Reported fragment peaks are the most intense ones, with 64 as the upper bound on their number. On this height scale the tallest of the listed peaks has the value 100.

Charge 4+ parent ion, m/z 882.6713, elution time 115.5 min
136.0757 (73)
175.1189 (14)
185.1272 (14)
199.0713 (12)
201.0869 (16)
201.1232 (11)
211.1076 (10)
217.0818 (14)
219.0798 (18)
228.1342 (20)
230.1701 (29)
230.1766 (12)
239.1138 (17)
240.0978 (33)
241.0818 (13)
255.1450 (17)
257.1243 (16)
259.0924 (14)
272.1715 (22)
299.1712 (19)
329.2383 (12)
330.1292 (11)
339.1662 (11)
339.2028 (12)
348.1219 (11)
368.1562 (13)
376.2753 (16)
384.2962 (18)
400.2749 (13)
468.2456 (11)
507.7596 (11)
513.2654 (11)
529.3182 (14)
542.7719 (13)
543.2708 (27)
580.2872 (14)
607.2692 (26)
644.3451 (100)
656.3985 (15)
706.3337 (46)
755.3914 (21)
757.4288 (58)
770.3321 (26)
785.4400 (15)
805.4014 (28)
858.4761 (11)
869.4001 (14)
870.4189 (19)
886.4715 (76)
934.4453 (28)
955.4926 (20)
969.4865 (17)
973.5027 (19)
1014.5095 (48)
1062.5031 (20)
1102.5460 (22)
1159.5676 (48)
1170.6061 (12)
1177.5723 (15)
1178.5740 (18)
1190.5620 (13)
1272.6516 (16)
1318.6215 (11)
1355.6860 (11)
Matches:
- (+229.16)-VAEDLESEGLM(+15.99)AEEVQAVQQQEVYGM(+15.99)MPR, 0.50
- (+229.16)-VAEDLESEGLM(+15.99)AEEVQAVQQQEVYGMM(+15.99)PR, 0.50
Protein: Spectrin alpha chain, non-erythrocytic 1 (SPTAN1, Q13813); Taxon: Homo sapiens
Marked peaks (top candidate):
m/z 644.3451: b4
m/z 886.4715: b6
m/z 136.0757: imm Y
m/z 757.4288: b5
m/z 1159.5676: b9
m/z 706.3337: y6-CH4SO
m/z 230.1701: cleaved tag
m/z 934.4453: y8-CH4SO
m/z 805.4014: y7-CH4SO
m/z 543.2708: y5-CH4SO
m/z 770.3321: y6
m/z 607.2692: y5
m/z 272.1715: y2
m/z 1102.5460: b8
m/z 228.1342: int. VQ
m/z 955.4926: b7-H2O
m/z 1062.5031: y9-CH4SO
m/z 299.1712: int. VQA
m/z 973.5027: b7
m/z 219.0798: int. M(+15.99)A
m/z 255.1450: y2-NH3
m/z 257.1243: int. QQ
m/z 201.0869: int. AE
m/z 1272.6516: b10
m/z 869.4001: y7
m/z 259.0924: int. EE
m/z 529.3182: b3
m/z 175.1189: y1
m/z 217.0818: int. ES
m/z 241.0818: int. EE-H2O
m/z 400.2749: b2
m/z 1190.5620: y10-CH4SO
m/z 329.2383: b1
m/z 199.0713: int. ES-H2O
m/z 1318.6215: y11-CH4SO
m/z 330.1292: int. AEE
m/z 348.1219: int. M(+15.99)AE
m/z 1355.6860: b11-CH4SO
m/z 858.4761: a6

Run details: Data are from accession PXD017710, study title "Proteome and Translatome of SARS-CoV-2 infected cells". The sample analysed here came from Homo sapiens. Sample conditions: run type: fraction series; material: cells; fraction: 2. The digestion used trypsin. Peptides were fragmented with HCD and the spectra were recorded on Q Exactive HF.